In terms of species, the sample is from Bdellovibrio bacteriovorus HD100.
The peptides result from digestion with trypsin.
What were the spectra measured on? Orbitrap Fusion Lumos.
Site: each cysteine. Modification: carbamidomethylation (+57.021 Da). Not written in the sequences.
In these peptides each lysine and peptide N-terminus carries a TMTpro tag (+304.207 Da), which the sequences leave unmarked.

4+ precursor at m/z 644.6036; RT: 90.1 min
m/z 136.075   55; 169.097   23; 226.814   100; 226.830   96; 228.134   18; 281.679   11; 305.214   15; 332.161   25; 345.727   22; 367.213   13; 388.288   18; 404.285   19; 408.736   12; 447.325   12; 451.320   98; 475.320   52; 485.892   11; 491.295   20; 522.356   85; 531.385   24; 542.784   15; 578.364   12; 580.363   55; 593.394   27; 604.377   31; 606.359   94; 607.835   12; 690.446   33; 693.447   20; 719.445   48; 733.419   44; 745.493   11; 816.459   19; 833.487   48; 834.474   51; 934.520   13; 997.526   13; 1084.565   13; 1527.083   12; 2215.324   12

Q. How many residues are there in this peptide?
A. It has 17 residues.

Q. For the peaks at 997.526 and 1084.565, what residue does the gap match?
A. For a gap of 87.039, the match is serine (S), with residue mass 87.032.

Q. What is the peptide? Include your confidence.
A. WLETYSPAYLLEDPAAK (very strong, 99%)

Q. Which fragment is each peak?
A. 136.075 = immonium Y; 305.214 = cleaved tag; 332.161 = PAY internal; 345.727 = y4(2+); 451.320 = y1; 491.295 = b1; 522.356 = y2; 593.394 = y3; 604.377 = b2; 690.446 = y4; 733.419 = b3; 816.459 = b4-18; 834.474 = b4; 934.520 = y6; 997.526 = b5; 1084.565 = b6